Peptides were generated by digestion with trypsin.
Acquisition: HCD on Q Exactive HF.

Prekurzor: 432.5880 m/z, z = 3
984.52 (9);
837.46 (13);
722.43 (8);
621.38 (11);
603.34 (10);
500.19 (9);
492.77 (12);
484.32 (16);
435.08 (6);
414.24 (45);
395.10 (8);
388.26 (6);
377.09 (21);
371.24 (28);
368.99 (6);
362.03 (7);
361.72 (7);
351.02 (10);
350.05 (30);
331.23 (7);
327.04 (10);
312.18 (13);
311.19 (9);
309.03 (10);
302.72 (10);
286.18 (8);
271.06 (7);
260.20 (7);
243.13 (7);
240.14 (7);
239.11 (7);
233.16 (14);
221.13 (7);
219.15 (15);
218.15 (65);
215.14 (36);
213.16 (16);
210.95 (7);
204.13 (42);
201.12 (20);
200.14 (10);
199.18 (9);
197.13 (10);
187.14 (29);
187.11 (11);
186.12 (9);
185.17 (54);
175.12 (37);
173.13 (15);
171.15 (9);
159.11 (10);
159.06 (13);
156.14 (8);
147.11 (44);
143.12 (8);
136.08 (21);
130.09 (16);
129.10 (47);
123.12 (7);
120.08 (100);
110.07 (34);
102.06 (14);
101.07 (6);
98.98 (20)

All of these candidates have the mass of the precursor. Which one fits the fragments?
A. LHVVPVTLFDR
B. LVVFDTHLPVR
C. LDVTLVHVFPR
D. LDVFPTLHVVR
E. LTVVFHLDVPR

(B)
Number of matched b and y ions: 1 for A, 12 for B, 1 for C, 1 for D and 4 for E.

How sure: very strong
Peaks accounted for: 110.07: imm H, 120.08: imm F, 175.12: y1, 185.17: a2, 186.12: y3^2, 213.16: b2, 311.19: y5^2, 361.72: y6^2, 371.24: y3, 484.32: y4, 492.77: y8^2, 621.38: y5, 722.43: y6, 837.46: y7, 984.52: y8